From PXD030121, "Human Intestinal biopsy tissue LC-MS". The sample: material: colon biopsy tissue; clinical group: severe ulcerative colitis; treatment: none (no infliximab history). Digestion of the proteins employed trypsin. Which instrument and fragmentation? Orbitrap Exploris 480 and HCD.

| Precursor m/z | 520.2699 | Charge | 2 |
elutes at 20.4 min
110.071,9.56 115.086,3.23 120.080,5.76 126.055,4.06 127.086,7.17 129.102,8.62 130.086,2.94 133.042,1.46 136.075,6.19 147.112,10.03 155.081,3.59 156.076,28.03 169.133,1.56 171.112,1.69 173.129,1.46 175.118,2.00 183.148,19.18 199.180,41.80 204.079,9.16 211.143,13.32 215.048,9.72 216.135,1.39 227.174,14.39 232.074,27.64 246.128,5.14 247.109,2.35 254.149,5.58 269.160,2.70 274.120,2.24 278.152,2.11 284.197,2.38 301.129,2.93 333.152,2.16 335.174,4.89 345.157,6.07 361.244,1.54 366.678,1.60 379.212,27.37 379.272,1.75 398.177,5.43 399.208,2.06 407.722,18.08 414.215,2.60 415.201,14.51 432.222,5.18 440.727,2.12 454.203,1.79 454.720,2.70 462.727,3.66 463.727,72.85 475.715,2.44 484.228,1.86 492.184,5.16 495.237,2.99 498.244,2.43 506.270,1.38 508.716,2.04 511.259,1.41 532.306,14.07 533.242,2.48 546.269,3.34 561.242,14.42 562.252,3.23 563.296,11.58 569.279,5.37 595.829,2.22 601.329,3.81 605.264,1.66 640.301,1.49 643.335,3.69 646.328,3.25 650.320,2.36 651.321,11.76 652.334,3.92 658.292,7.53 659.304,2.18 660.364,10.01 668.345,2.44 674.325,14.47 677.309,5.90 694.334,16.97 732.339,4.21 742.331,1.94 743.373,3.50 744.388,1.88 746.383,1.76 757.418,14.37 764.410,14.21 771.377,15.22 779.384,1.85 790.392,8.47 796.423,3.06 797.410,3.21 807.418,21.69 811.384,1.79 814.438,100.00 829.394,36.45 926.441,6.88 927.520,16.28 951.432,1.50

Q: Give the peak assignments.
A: immonium H (110.07), immonium Y (136.08), y1 (156.08), a2 (183.15), b2 (211.14), y2 (269.16), y5++ (366.68), PYH internal (398.18), y3-H2O (414.22), y6++ (415.20), y3 (432.22), y7++ (463.73), precursor-H2O++ (511.26), PYHY internal (561.24), y4 (569.28), PPYHY internal (658.29), PYHYI internal (674.33), y5 (732.34), b6 (771.38), y6 (829.39), y7 (926.44)

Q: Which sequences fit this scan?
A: IPPYHYIH
Assignment confidence: 99%

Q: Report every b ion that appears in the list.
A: b2 and b6.